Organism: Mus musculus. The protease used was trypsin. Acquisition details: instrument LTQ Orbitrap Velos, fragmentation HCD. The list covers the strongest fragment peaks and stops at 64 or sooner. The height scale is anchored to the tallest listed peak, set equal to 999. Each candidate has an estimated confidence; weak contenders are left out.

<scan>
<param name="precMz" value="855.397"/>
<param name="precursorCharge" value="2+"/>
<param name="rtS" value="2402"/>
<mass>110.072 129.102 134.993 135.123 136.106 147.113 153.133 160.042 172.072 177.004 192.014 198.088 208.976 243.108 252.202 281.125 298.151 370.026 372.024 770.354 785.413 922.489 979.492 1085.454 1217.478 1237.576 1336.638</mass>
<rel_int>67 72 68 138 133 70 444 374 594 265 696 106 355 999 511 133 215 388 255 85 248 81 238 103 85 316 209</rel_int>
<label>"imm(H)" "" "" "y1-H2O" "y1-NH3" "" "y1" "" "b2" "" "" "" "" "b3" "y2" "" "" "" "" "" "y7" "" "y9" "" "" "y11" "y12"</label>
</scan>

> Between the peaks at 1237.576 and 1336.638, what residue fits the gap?
The residue mass of valine (V) is 99.068, which matches the gap of 99.062.

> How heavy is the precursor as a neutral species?
From (m/z − 1.00728) × 2 we get 1708.779 Da.

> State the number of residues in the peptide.
Residues: 16.

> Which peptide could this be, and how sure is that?
GNAMVEEGHFAAEDVK[Label:13C(6)]
ID confidence: very high, 99%

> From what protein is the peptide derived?
Spectrin alpha chain, non-erythrocytic 1 (Sptan1, P16546), residues 847 to 862.

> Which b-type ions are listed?
b2 and b3.

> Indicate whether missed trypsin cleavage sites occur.
None.